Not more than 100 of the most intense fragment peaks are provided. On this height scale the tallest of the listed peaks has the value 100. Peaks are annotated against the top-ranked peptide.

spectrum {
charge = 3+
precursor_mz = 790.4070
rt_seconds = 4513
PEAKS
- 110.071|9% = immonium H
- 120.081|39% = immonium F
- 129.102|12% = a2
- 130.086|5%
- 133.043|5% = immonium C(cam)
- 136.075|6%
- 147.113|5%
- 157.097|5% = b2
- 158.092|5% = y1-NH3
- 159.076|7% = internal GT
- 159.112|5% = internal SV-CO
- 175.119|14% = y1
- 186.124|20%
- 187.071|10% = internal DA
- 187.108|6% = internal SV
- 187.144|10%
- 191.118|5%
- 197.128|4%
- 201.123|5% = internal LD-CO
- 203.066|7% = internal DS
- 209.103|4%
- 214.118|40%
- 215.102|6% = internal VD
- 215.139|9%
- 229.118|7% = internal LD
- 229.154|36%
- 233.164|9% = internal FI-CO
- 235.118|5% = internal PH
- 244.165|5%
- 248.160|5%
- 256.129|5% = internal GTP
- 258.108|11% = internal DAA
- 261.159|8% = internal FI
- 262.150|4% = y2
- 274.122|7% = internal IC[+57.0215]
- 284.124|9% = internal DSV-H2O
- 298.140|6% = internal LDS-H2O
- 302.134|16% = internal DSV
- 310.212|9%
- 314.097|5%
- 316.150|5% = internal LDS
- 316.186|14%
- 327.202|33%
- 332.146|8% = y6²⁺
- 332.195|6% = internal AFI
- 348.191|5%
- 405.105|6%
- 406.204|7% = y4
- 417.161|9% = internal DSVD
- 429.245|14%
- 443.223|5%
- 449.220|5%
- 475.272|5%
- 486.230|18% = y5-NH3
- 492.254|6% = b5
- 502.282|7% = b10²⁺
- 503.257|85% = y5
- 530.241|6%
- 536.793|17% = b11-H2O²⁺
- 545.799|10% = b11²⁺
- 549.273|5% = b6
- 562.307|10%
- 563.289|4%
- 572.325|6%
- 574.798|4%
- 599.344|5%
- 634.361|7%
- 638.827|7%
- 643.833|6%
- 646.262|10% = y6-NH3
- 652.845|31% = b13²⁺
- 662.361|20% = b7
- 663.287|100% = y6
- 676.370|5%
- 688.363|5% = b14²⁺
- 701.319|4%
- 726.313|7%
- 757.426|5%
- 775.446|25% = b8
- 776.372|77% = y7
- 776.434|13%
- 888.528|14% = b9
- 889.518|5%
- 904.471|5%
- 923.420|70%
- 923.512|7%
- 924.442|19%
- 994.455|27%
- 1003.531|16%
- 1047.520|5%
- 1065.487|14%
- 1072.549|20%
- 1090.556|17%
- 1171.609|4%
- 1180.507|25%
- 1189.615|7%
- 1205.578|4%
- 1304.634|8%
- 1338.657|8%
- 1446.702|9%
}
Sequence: VGTPHGIILDSVDAAFIC[+57.0215]PGSSR
Certainty: 99%
Calculated monoisotopic mass: 2368.1845 Da; Error: +6.2 ppm; From protein: Hemopexin (HPX, P02790); Position in protein: 349-371; Taxon: Homo sapiens; Neutral mass: 2368.199 Da

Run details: Sampled organism(s): Homo sapiens. Conditions of this sample: clinical group: histologically normal; time: adult; material: ovary; extract: basic reversed-phase peptide fractionation; method: basic reversed-phase fractionation, LTQ Orbitrap Elite; fraction: 19. How were the ions fragmented? By HCD.